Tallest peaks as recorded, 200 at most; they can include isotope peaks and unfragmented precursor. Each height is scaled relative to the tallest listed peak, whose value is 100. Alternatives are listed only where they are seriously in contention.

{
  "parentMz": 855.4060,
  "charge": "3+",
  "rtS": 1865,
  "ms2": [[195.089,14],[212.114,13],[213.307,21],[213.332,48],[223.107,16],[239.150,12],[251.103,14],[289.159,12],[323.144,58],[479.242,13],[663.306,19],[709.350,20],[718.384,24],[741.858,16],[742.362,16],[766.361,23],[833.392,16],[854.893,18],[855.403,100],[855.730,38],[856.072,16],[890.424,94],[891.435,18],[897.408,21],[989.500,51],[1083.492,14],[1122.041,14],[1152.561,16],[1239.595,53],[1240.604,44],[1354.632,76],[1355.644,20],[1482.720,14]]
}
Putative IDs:
  H[+57.0215]QGVMVGMGQKDSYVGDEAQSKR | 0.85
  [+57.0215]-HQGVMVGMGQKDSYVGDEAQSKR | 0.05
Modified residues: carbamidomethylation on H1
Monoisotopic mass: 2563.1908 Da
Explained intensity: 74%
Observed mass: 2563.196 Da
Order not fixed by the main ion series: H1-Q2, G3-V4, M5-V6, G9-Q10, G16-D17, E18-R23
Explained peaks for the leading candidate:
855.403 precursor^3
890.424 y8
1354.632 y12
323.144 b2
1239.595 y11
989.500 y9
1240.604 y11 13C
718.384 y6
766.361 b7
897.408 b8
1355.644 y12 13C
709.350 b6
663.306 b12^2
223.107 internal SY-CO
741.858 y13^2
1152.561 y10
742.362 y13^2 13C
1482.720 y13
251.103 internal SY
479.242 b4

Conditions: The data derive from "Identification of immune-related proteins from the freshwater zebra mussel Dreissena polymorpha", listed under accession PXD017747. The biological source of the sample is Dreissena polymorpha. Digestion protease: trypsin. MS/MS acquired on Q Exactive HF.